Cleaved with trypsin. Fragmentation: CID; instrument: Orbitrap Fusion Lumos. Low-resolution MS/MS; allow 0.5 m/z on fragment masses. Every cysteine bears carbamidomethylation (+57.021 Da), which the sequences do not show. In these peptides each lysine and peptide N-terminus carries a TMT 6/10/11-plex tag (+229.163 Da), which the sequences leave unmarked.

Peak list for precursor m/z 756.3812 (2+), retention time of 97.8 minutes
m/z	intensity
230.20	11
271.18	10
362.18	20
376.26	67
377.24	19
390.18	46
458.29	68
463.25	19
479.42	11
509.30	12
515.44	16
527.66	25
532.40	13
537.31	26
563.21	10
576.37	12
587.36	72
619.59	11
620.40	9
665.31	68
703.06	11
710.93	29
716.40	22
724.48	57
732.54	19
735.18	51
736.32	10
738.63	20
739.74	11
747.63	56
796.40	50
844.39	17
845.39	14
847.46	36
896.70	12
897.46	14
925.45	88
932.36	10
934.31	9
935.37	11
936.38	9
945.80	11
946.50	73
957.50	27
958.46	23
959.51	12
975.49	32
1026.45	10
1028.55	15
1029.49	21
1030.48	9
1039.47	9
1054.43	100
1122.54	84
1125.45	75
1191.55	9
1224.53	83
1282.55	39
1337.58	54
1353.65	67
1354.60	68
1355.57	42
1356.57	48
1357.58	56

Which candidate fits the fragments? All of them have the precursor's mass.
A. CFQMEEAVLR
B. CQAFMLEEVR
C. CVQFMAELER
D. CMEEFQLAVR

It is A, CFQMEEAVLR. Matched fragment ions of the b and y series: 15 for A, 5 for B, 3 for C and 5 for D.

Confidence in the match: firm, 99%
Labelled peaks:
* 1054.43 = b6
* 925.45 = b5
* 1122.54 = y9
* 1224.53 = b8
* 1125.45 = b7
* 587.36 = y5
* 665.31 = b3
* 458.29 = y4
* 747.63 = p-18^2
* 1337.58 = b9
* 796.40 = b4
* 390.18 = b1
* 847.46 = y7
* 975.49 = y8
* 957.50 = y8-18
* 537.31 = b2
* 716.40 = y6
* 362.18 = a1
* 509.30 = a2
* 479.42 = y8-18^2
* 1026.45 = a6
* 271.18 = y2-17